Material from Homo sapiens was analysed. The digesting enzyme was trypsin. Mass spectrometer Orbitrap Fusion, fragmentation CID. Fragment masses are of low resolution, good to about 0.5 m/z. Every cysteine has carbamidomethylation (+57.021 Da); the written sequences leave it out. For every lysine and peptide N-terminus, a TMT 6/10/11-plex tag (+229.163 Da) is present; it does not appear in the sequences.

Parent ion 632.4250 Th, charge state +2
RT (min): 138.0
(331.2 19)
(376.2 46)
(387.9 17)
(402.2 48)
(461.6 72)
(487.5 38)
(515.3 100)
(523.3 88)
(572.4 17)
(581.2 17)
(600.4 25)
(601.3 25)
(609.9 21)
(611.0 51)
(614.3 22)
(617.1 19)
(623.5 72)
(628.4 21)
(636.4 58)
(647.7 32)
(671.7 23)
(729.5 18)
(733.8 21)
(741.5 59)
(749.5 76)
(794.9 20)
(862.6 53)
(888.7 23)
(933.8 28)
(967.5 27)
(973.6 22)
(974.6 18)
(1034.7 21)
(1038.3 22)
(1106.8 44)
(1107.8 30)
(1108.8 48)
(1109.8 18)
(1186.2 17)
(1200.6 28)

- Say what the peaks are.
  515.3 = b_3, 523.3 = y_2, 749.5 = y_4, 623.5 = parent-H2O^2, 741.5 = b_5, 636.4 = y_3, 862.6 = y_5, 402.2 = b_2, 376.2 = y_1, 487.5 = a_3, 933.8 = y_6, 888.7 = b_6, 628.4 = b_4, 331.2 = b_1

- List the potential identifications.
  TALLIFK
Confidence: near certain, 99%
Other possibilities: -